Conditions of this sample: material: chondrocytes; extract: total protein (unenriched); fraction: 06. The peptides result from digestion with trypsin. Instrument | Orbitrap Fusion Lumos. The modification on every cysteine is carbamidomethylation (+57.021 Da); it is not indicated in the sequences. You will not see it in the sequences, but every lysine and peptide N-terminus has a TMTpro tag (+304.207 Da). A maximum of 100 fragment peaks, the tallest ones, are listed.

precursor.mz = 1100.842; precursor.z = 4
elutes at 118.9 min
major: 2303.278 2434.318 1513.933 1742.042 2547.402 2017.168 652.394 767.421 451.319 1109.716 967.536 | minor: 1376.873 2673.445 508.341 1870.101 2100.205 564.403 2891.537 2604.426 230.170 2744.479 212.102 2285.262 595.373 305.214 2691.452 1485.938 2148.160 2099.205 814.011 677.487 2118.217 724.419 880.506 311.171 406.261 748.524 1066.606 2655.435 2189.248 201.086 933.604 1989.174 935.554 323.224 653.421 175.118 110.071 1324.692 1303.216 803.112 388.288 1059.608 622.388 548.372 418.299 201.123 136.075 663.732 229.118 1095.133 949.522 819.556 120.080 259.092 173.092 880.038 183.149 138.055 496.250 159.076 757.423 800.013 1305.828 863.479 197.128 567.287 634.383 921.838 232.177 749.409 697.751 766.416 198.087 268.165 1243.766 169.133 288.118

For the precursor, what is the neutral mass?
4399.339 Da, calculated as (m/z − 1.00728) × 4.

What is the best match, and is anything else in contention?
1) TIGTKPVAHIDQFTADMLGSAELAEEVSLN[Deamidated]GSGK (0.99)

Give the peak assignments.
110.071 = imm. H, 120.080 = imm. F, 159.076 = internal-GT, 169.133 = internal-PV-CO, 173.092 = internal-TA, 197.128 = internal-PV, 201.086 = internal-AE, 201.123 = internal-SL, 229.118 = internal-ID, 259.092 = internal-EE, 268.165 = internal-PVA, 288.118 = internal-TAD, 305.214 = cleaved tag, 406.261 = b1, 451.319 = y1, 508.341 = y2, 548.372 = a3, 595.373 = y3, 634.383 = y4-H2O, 652.394 = y4, 653.421 = b7++, 749.409 = y5-H2O, 767.421 = y5, 814.011 = b10++, 863.479 = y6-NH3, 880.506 = y6, 921.838 = b21+++, 935.554 = b12++, 949.522 = y7-H2O, 967.536 = y7, 1059.608 = b14++, 1066.606 = y8, 1095.133 = b15++, 1109.716 = b5, 1303.216 = b19++, 1305.828 = b7, 1324.692 = y10, 1376.873 = b8, 1485.938 = a9, 1513.933 = b9, 1742.042 = b11, 1870.101 = b12, 1989.174 = a13, 2017.168 = b13, 2100.205 = b14-H2O, 2118.217 = b14, 2189.248 = b15

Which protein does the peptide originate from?
T-complex protein 1 subunit delta (Cct4, P80315), residues 339 to 372.